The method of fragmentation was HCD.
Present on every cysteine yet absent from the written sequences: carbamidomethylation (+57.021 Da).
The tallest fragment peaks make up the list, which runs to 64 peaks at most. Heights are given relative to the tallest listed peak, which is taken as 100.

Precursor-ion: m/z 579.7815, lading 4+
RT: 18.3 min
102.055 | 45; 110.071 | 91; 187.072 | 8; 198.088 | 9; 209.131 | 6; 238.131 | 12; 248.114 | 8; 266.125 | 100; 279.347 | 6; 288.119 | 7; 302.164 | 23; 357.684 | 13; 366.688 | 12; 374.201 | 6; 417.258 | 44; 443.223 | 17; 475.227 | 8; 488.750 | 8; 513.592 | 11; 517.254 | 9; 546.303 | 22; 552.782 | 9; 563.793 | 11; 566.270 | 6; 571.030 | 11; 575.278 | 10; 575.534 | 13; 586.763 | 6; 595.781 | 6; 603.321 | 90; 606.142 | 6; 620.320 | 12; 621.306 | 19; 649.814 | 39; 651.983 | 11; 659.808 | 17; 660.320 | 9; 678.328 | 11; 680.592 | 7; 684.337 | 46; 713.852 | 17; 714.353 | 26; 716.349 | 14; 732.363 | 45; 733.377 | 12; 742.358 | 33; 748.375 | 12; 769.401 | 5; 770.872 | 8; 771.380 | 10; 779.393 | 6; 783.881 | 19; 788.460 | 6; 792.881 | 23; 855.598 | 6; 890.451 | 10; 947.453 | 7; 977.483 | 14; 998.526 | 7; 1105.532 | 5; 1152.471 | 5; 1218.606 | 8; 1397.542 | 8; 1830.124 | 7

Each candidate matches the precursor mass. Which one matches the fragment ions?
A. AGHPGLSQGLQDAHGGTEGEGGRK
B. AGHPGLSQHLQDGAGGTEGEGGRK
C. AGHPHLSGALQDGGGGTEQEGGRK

Answer: B (AGHPGLSQHLQDGAGGTEGEGGRK). b and y ions matched in the spectrum: 18 for A, 26 for B and 10 for C.

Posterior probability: 99%
Fragment matches:
417.258 → y4
209.131 → y4²⁺
546.303 → y5
603.321 → y6
302.164 → y6²⁺
732.363 → y7
366.688 → y7²⁺
947.453 → y10
595.781 → y13²⁺
659.808 → y14²⁺
716.349 → y15²⁺
566.270 → y17³⁺
977.483 → y20²⁺
651.983 → y20³⁺
684.337 → y21³⁺
266.125 → b3
620.320 → b7
748.375 → b8
443.223 → b9²⁺
998.526 → b10
563.793 → b11²⁺
621.306 → b12²⁺
649.814 → b13²⁺
713.852 → b15²⁺
742.358 → b16²⁺
792.881 → b17²⁺
714.353 → y7-H2O
357.684 → y7-H2O²⁺
586.763 → y13-H2O²⁺
248.114 → b3-H2O
783.881 → b17-H2O²⁺
238.131 → a3
575.278 → parent-H2O⁴⁺
575.534 → parent-NH3⁴⁺
187.072 → internal EG
288.119 → internal GTE
102.055 → imm. E
110.071 → imm. H